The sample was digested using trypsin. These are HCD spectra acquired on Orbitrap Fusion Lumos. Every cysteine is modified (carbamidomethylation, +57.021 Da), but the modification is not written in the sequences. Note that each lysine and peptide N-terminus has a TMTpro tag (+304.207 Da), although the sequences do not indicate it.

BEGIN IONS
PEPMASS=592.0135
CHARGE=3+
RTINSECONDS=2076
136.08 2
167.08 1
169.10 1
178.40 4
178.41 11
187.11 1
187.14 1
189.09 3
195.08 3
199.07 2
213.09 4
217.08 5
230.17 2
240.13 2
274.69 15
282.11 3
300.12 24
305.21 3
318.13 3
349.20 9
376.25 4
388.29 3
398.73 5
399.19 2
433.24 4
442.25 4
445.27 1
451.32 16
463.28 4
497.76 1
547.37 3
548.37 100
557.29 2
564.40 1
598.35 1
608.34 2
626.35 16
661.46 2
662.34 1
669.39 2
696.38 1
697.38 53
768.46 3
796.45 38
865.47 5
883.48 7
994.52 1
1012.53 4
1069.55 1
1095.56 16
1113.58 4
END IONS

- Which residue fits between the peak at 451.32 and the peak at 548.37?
  A difference of 97.05 is observed; it matches proline (P), residue mass 97.05.

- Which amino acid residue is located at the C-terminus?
  Residue: lysine (K).

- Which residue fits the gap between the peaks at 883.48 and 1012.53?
  The interval measures 129.05 and matches glutamate (E), residue mass 129.04.

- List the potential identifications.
    ASYAVSETIPK (very high, 99%)

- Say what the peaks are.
  136.08: imm Y
169.10: internal VS-H2O
187.11: internal VS
189.09: internal SE-CO
199.07: internal SE-H2O
217.08: internal SE
274.69: y2++
300.12: internal SET-H2O
305.21: intact tag
318.13: internal SET
376.25: b1
445.27: b2-H2O
451.32: y1
463.28: b2
548.37: y2
598.35: a3
608.34: b3-H2O
626.35: b3
661.46: y3
669.39: a4
697.38: b4
768.46: a5
796.45: b5
865.47: b6-H2O
883.48: b6
994.52: b7-H2O
1012.53: b7
1095.56: b8-H2O
1113.58: b8

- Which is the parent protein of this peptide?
  Xaa-Pro aminopeptidase 1 (XPNPEP1, Q9NQW7), residues 294 to 304.

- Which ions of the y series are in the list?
  y1, y2 and y3.

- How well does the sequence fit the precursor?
  The error is +1.0 ppm, given a calculated m/z of 592.0129.

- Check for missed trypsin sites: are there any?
  No.